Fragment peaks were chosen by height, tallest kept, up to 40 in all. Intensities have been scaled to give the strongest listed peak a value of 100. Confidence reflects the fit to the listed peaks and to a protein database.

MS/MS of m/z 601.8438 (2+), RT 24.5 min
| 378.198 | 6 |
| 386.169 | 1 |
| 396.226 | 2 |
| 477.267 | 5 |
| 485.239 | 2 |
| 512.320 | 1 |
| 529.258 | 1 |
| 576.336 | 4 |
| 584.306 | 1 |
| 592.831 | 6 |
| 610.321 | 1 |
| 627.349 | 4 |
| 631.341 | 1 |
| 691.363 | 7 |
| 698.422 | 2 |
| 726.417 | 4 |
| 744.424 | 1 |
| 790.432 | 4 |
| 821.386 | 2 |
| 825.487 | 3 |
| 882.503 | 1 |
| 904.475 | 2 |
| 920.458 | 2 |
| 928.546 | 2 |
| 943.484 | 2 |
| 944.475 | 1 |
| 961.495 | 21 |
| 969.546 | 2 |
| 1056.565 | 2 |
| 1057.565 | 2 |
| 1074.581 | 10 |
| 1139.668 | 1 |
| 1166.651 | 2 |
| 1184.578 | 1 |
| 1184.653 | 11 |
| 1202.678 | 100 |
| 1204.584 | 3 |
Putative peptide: KLGNVDVVGSSK [99%]
Calculated mass: 1201.6667 Da
Explained intensity: 86%
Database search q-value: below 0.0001
Source protein: Phosphoserine aminotransferase (serC, A0A3M7LCU4)
Protein positions: 112-123
Protein's organism: Chryseobacterium nematophagum
Precursor neutral mass: 1201.673 Da
Order not fixed by the main ion series: none
Assigned peaks:
| 378.198 | 6 | (y4)
| 386.169 | 1 | (internal GNVD)
| 396.226 | 2 | (b4-NH3)
| 477.267 | 5 | (y5)
| 485.239 | 2 | (none)
| 512.320 | 1 | (b5)
| 529.258 | 1 | (none)
| 576.336 | 4 | (y6)
| 584.306 | 1 | (none)
| 592.831 | 6 | (prec-H2O++)
| 610.321 | 1 | (b6-NH3)
| 627.349 | 4 | (b6)
| 631.341 | 1 | (none)
| 691.363 | 7 | (y7)
| 698.422 | 2 | (a7)
| 726.417 | 4 | (b7)
| 744.424 | 1 | (none)
| 790.432 | 4 | (y8)
| 821.386 | 2 | (none)
| 825.487 | 3 | (b8)
| 882.503 | 1 | (b9)
| 904.475 | 2 | (y9)
| 920.458 | 2 | (none)
| 928.546 | 2 | (none)
| 943.484 | 2 | (y10-H2O)
| 944.475 | 1 | (y10-NH3)
| 961.495 | 21 | (y10)
| 969.546 | 2 | (b10)
| 1056.565 | 2 | (b11)
| 1057.565 | 2 | (y11-NH3)
| 1074.581 | 10 | (y11)
| 1139.668 | 1 | (none)
| 1166.651 | 2 | (none)
| 1184.578 | 1 | (none)
| 1184.653 | 11 | (none)
| 1202.678 | 100 | (prec)
| 1204.584 | 3 | (none)

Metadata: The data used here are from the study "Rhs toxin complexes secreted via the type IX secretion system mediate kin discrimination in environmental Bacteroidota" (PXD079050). The analysed material came from Chryseobacterium nematophagum. Recorded for this sample: material: culture supernatant (secreted proteins); time: overnight culture; extract: TCA precipitation. Protein cleavage by trypsin. The peptides were measured on timsTOF HT.